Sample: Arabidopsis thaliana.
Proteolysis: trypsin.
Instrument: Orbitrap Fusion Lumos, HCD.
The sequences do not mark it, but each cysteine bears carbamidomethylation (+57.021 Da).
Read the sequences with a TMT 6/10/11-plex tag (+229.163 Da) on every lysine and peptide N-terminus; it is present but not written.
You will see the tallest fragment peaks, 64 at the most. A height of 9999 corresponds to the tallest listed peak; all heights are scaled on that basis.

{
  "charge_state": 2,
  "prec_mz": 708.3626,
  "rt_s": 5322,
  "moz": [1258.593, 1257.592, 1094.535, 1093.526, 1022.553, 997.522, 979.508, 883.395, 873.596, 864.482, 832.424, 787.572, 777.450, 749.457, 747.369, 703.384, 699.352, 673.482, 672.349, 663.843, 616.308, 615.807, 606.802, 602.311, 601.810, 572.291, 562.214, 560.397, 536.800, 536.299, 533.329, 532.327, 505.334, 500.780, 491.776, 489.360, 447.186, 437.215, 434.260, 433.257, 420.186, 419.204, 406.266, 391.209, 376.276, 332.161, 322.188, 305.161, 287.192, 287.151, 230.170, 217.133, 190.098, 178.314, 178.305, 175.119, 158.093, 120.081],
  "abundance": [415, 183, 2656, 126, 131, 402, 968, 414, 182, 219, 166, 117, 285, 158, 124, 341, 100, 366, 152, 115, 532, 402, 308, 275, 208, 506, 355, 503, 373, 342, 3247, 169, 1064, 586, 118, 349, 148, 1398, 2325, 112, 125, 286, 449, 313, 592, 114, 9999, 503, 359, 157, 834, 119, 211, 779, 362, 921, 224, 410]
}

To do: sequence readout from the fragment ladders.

Precursor m/z = 708.3626, charge = 2+, neutral mass = 1414.711 Da.

Stepping through the y ions from the C-terminus, beginning from water plus a proton (19.018):
y1 175.119: +156.101 = R
y2 322.188: +147.069 = F
y3 437.215: +115.027 = maybe D
y? 883.395: +446.180 = an unread stretch
Gap from the last y ion to MH+: 532.32 = tentatively F + R, after taking off the terminal +229.16, order unknown

For the b series, read from the N-terminus and start from a proton (1.007):
b1 287.192: +286.185 = G with the terminal +229.16
b2 434.260: +147.068 = F
b3 533.329: +99.069 = V
b5 777.450: +244.121 = tentatively F + P, or L/I + M, order unknown
b6 864.482: +87.032 = S
b7 979.508: +115.026 = D
b8 1094.535: +115.027 = maybe D
End of the b ladder to MH+ - H2O: 303.17 = tentatively F + R, order unknown

Combined: GFV<gap 244.121>SD<gap 115.027>FR. These steps give only the mass of each gap.

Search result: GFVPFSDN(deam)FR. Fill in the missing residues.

- PF: calculated 244.121, observed 244.121
- N(deam): calculated 115.027, observed 115.027
The peptide's calculated mass is 1414.708 Da.

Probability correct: 99%
Matched peaks: 175.119 -> y1, 322.188 -> y2, 437.215 -> y3, 883.395 -> y7, 287.192 -> b1, 434.260 -> b2, 533.329 -> b3, 777.450 -> b5, 864.482 -> b6, 979.508 -> b7, 1094.535 -> b8, 158.093 -> y1-NH3, 305.161 -> y2-NH3, 419.204 -> y3-H2O, 420.186 -> y3-NH3, 406.266 -> a2, 505.334 -> a3, 749.457 -> a5, 699.352 -> p-H2O++, 332.161 -> internal-PFS, 447.186 -> internal-PFSD, 562.214 -> internal-PFSDN(deam), 120.081 -> imm. F, 230.170 -> whole tag